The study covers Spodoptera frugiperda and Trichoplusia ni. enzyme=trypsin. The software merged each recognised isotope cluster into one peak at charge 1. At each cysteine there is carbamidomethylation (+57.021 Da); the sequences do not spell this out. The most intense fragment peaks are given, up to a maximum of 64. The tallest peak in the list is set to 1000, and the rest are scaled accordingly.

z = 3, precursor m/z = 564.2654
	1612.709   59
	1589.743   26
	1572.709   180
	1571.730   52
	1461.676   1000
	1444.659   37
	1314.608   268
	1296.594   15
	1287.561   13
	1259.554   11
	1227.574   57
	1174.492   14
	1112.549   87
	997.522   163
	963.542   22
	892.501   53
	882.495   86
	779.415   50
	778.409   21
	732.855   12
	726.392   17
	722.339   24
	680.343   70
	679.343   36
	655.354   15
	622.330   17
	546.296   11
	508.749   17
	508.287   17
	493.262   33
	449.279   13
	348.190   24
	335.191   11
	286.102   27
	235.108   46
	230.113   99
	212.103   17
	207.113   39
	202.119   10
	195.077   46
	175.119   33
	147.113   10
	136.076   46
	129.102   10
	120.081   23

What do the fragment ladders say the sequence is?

Precursor: m/z 564.2654; charge: 3+; neutral mass: 1689.774 Da.

y ladder, read from the C-terminal end, beginning with water plus a proton (19.018):
y1 175.119: +156.101 = R
y 508.287: +333.168 = an unread stretch
y 655.354: +147.067 = F
y 726.392: +71.038 = A
y 882.495: +156.103 = R
y 997.522: +115.027 = D
y 1112.549: +115.027 = D
y 1227.574: +115.025 = D
y 1314.608: +87.034 = S
y 1461.676: +147.068 = F
y 1589.743: +128.067 = Q
From the final y ion to the whole peptide (MH+): 101.04 = T

Result: TQFSDDDRAF(333.168 Da)R, incomplete where a mass is shown.

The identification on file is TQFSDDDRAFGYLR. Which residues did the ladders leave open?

GYL accounts for the 333.168 gap (calc. 333.169).
Its calculated mass is 1689.775 Da, and the precursor gives 1689.774.

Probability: 0.99
Identified fragments: {"y12": 1461.68, "y11": 1314.61, "y13-NH3": 1572.71, "y8": 997.52, "b2": 230.11, "y9": 1112.55, "y7": 882.50, "y10": 1227.57, "y13-H2O": 1571.73, "internal FS": 235.11, "Y immonium": 136.08, "internal FS-CO": 207.11, "y12-NH3": 1444.66, "y1": 175.12, "y13": 1589.74, "y12-H2O^2": 722.34, "F immonium": 120.08, "y6": 726.39, "y4": 508.29, "b2-H2O": 212.10, "y11-H2O": 1296.59, "y5": 655.35, "a2": 202.12}